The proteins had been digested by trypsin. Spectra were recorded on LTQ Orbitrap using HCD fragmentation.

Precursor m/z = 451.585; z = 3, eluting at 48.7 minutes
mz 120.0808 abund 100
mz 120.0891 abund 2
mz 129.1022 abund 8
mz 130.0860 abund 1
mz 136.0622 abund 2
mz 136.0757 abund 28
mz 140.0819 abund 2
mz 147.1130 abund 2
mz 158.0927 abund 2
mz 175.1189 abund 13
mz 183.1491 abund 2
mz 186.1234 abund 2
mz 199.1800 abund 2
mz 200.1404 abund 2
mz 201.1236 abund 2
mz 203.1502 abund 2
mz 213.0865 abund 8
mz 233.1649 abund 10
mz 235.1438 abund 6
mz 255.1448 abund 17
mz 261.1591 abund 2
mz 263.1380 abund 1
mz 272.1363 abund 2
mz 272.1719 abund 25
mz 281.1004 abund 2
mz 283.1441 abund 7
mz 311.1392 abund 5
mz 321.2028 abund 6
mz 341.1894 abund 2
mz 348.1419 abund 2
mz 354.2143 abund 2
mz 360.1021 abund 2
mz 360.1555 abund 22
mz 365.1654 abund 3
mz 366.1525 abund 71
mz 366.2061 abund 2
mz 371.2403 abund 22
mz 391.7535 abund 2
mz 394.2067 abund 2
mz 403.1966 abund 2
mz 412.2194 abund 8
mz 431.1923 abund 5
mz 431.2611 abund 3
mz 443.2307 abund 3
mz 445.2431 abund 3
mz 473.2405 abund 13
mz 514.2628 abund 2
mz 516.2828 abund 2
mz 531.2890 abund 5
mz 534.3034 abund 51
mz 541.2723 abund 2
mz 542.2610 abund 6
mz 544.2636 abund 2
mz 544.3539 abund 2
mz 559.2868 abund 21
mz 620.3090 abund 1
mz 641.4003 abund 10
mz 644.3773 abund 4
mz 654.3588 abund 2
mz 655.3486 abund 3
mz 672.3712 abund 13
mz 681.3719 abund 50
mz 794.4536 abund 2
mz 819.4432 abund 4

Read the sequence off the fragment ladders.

The precursor m/z of 451.585 at charge 3+ translates to a neutral mass of 1351.733 Da.

The y ladder begins at 19.018 (water plus a proton) and is read from the C-terminus:
y1 175.1189: +156.1011 = R
y2 272.1719: +97.0530 = P
y3 371.2403: +99.0684 = V
y4 534.3034: +163.0631 = Y
y5 681.3719: +147.0685 = F
y6 794.4536: +113.0817 = L/I
Step from the final y ion to the whole peptide (MH+): 558.29 = a stretch that the mass alone does not identify

b fragments, read from the N-terminus, starting with one proton (1.007):
b2 200.1404: +199.1331 = maybe A + K; order not shown
b4 412.2194: +212.0790 = maybe D + P; order not shown
b5 559.2868: +147.0674 = F
b6 672.3712: +113.0844 = L/I
b7 819.4432: +147.0720 = F

Result: [199.1331 Da][212.0790 Da]FLFYVPR, incomplete where a mass is shown. L = Leu or Ile.

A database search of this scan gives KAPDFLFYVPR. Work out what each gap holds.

KA accounts for the 199.1331 gap (calc. 199.132).
PD accounts for the 212.0790 gap (calc. 212.080).
Calculated mass 1351.729 Da; observed 1351.733 Da.

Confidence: 99%
Fragment assignments: 120.0808 is imm(F); 136.0757 is imm(Y); 158.0927 is y1-NH3; 175.1189 is y1; 186.1234 is y3^2; 200.1404 is b2; 213.0865 is internal PD; 233.1649 is internal FL-CO; 235.1438 is internal YV-CO; 255.1448 is y2-NH3; 261.1591 is internal FL; 263.1380 is internal YV; 272.1719 is y2; 283.1441 is internal FY-CO; 311.1392 is internal FY; 341.1894 is y5^2; 354.2143 is y3-NH3; 360.1555 is internal PDF; 371.2403 is y3; 394.2067 is b4-H2O; 412.2194 is b4; 431.1923 is internal APDF; 473.2405 is internal PDFL; 531.2890 is a5; 534.3034 is y4; 541.2723 is b5-H2O; 542.2610 is b5-NH3; 559.2868 is b5; 620.3090 is internal PDFLF; 644.3773 is a6; 654.3588 is b6-H2O; 655.3486 is b6-NH3; 672.3712 is b6; 681.3719 is y5; 794.4536 is y6; 819.4432 is b7